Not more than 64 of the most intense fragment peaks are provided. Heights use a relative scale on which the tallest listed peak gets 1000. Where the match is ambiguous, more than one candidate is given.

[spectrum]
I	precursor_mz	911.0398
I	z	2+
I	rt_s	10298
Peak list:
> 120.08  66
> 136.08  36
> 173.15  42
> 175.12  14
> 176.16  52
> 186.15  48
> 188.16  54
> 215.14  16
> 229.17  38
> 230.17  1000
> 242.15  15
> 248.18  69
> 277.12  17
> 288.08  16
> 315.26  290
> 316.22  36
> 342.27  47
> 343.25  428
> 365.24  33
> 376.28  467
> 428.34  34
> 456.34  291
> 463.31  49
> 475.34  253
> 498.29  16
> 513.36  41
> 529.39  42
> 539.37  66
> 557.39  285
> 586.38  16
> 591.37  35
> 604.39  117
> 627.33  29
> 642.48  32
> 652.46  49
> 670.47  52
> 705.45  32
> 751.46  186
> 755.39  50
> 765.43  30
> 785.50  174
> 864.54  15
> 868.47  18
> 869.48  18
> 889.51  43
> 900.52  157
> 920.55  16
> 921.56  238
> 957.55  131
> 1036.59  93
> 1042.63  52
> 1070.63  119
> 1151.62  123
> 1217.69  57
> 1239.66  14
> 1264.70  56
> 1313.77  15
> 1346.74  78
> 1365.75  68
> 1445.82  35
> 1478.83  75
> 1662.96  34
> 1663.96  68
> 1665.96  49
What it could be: {"(tmt)-ILTIDDGIFEVK(tmt)": "99%"}
PTMs: a TMT 6/10/11-plex tag on the N-terminus and a TMT 6/10/11-plex tag on K12
Formula: C79[13C]8H143N15[15N]2O24
Mass error: -2.8 ppm
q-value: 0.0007
Order not fixed by the main ion series: none
Ions assigned:
230.17,intact tag
376.28,y1
343.25,b1
456.34,b2
315.26,a1
557.39,b3
475.34,y2
921.56,y6
751.46,y4
785.50,b5
900.52,b6
957.55,b7
1151.62,y8
1070.63,b8
604.39,y3
1036.59,y7
1346.74,b10
1478.83,y11
1365.75,y10
120.08,imm(F)
539.37,b3-H2O
1217.69,b9
1264.70,y9
670.47,b4
1042.63,a8
652.46,b4-H2O
529.39,a3
1445.82,b11
428.34,a2
642.48,a4
277.12,internal FE
586.38,y3-H2O
215.14,internal LT
288.08,internal DDG
864.54,y5

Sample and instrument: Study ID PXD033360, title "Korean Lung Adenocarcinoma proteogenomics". This sample is of Homo sapiens origin. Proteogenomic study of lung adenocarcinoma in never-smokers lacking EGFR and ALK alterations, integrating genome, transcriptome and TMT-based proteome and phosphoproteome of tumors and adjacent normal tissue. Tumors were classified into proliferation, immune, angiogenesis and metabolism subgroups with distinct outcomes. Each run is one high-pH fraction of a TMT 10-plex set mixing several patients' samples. Experimental condition: material: lung tissue; clinical group: never-smoker lung adenocarcinoma without EGFR or ALK alteration; extract: tryptic peptides, high-pH reversed-phase fraction, global proteome; fraction: 5. Proteolysis: trypsin. Note that the data were acquired on Q Exactive with HCD fragmentation.